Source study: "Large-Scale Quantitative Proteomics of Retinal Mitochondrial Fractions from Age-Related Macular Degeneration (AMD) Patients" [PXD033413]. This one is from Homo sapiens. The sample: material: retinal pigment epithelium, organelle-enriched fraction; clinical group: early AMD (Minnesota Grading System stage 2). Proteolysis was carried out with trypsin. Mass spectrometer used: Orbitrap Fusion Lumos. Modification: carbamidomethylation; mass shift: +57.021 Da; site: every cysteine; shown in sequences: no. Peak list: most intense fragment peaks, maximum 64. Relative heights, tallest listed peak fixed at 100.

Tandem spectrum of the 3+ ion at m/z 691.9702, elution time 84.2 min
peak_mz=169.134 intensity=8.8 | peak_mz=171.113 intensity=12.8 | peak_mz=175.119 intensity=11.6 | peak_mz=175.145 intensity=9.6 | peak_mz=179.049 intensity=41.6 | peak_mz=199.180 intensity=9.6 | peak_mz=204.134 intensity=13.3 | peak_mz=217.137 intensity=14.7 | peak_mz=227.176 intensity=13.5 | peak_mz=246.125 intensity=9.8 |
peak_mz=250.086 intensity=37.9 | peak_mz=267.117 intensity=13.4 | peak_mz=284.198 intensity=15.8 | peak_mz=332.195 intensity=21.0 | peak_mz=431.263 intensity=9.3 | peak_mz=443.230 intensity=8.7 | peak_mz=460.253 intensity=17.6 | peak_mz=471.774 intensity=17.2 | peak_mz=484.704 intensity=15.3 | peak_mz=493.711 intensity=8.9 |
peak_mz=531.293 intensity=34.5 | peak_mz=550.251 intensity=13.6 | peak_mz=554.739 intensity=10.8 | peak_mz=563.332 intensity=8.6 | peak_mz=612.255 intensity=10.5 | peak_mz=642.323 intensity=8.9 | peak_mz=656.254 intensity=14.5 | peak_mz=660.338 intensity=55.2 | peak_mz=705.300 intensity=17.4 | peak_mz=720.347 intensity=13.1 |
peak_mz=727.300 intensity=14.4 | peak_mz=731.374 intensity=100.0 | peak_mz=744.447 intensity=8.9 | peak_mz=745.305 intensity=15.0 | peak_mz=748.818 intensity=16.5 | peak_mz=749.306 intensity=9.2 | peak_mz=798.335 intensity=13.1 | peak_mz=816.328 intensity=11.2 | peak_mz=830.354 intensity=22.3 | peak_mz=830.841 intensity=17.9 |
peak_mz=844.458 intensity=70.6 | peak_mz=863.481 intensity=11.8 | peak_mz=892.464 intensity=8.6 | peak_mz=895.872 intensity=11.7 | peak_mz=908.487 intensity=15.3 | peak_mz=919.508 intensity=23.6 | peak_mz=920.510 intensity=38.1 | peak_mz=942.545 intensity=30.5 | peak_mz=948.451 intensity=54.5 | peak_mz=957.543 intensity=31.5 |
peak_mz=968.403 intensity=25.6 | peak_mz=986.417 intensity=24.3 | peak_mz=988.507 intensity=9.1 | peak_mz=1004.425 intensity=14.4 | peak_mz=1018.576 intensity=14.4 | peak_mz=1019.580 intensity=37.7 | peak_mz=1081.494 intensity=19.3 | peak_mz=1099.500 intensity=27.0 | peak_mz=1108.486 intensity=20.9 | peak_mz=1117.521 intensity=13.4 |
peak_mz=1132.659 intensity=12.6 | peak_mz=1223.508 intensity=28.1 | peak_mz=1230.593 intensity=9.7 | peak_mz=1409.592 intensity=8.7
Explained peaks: y1 175.119; y5 720.347; y7 948.451; y8 1108.486; y8++ 554.739; y9++ 612.255; y10 1409.592; y10++ 705.300; y11++ 748.818; y12++ 830.354; y13++ 895.872; b2 171.113; b3 284.198; b10 1223.508
Sequence: GLIMYSWDCPMEQCKR, high
Mods: only the fixed ones | Intensity explained: 20% | Bonds covered: 11 of 15 | Order not fixed by the main ion series: G1-L2, E12-K15
Probable co-eluting peptide: EGTQEEAASTLLLAEAQQGK, charge 3, m/z 692.01; its peaks: y2 204.134; y3 332.195; y4 460.253; y5 531.293; y6 660.338; y7 731.374; b7 745.305; y8 844.458; y9 957.543; b10 1004.425; b12 1230.593